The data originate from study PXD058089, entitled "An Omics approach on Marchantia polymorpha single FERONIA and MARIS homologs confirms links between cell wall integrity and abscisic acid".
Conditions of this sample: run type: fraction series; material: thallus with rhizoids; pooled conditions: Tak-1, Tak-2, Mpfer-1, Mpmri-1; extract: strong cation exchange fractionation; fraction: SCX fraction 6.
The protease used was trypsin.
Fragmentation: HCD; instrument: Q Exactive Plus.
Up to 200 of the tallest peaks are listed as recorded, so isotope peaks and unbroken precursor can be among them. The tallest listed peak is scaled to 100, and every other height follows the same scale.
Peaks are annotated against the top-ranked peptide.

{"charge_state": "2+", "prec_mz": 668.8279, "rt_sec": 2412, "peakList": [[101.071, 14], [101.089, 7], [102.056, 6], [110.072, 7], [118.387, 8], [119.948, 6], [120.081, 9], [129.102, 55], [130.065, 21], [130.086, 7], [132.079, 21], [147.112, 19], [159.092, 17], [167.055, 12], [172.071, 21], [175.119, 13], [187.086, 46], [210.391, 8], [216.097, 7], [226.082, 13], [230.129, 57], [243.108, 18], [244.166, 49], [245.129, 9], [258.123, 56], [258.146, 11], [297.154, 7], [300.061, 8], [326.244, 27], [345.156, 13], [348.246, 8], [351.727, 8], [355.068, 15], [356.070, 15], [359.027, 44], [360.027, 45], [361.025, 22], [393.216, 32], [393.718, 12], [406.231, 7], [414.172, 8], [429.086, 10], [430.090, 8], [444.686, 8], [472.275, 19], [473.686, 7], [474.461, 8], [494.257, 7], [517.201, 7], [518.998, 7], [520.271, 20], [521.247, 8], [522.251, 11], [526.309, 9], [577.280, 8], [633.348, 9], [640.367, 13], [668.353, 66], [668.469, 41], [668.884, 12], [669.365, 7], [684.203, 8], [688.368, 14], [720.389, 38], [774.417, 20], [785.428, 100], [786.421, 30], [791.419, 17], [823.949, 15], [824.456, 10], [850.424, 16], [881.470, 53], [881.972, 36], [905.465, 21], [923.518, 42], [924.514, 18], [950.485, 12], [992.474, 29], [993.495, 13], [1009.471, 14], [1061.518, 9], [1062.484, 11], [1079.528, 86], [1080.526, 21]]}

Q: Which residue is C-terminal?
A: Residue: lysine (K).

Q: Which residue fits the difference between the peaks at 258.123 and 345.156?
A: The difference is 87.033, which corresponds to serine (S), residue mass 87.032.

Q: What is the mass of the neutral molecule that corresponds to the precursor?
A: 1335.641 Da, i.e. (m/z − 1.00728) × 2.

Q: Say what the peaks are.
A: 147.112 [y1 +K], 406.231 [y4 +TSA], 520.271 [y5 +N], 633.348 [y6 +L], 720.389 [y7 +S], 791.419 [y8 +A], 905.465 [y9 +N], 1079.528 [y11 +SS], 258.123 [b2 +AW], 345.156 [b3 +S], 129.102 [y1-H2O], 130.086 [y1-NH3], 1061.518 [y11-H2O], 414.172 [b4-H2O], 230.129 [a2], 159.092 [W immonium], 1080.526 [y11 isotope]

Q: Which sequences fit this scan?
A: AWSSNASLNTSAK
Conf.: secure

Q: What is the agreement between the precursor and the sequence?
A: By calculation the m/z is 668.8282, which means an error of -0.5 ppm.

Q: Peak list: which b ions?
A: b2 and b3.